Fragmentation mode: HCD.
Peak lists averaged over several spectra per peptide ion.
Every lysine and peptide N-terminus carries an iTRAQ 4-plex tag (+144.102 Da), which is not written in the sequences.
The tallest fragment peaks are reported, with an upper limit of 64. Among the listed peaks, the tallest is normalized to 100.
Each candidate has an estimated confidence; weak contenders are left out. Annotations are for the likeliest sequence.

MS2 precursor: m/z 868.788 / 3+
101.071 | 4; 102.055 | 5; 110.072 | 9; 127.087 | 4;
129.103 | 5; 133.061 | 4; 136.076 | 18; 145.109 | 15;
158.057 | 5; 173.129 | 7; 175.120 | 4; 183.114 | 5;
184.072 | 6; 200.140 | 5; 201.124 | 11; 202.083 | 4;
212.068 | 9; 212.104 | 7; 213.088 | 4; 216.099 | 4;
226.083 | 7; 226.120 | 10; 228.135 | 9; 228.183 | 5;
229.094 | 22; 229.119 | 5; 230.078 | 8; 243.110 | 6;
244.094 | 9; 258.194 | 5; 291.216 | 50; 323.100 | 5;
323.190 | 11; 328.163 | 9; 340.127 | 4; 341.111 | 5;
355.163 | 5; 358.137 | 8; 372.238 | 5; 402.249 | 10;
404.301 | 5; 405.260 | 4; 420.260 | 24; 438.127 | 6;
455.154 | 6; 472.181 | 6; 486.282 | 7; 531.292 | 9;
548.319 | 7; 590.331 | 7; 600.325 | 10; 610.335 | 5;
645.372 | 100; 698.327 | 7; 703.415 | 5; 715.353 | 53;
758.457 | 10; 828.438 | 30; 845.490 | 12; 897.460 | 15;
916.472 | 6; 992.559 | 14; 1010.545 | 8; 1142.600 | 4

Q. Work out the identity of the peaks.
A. 291.22 y1, 420.26 y2, 548.32 y3, 645.37 y4, 323.19 y4^2+, 758.46 y5, 845.49 y6, 992.56 y7, 258.19 b1, 372.24 b2, 486.28 b3, 600.33 b4, 715.35 b5, 828.44 b6, 1142.60 b9, 402.25 y2-18, 531.29 y3-17, 698.33 b5-17, 897.46 b7-18, 1010.55 b8-18, 173.13 internal-IS-28, 183.11 internal-IS-18, 200.14 internal-LN-28, 201.12 internal-IS, 202.08 internal-ND-28, 216.10 internal-QD-28, 226.12 internal-PQ, 228.14 internal-LN, 229.09 internal-NN, 229.12 internal-DI, 230.08 internal-ND, 243.11 internal-NQ, 244.09 internal-QD, 355.16 internal-PQE, 358.14 internal-NQD, 472.18 internal-NNQD, 101.07 imm Q, 102.06 imm E, 145.11 cleaved tag

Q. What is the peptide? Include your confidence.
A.
* INNNDISLNNQDIFSLPQEK: near certain, 99%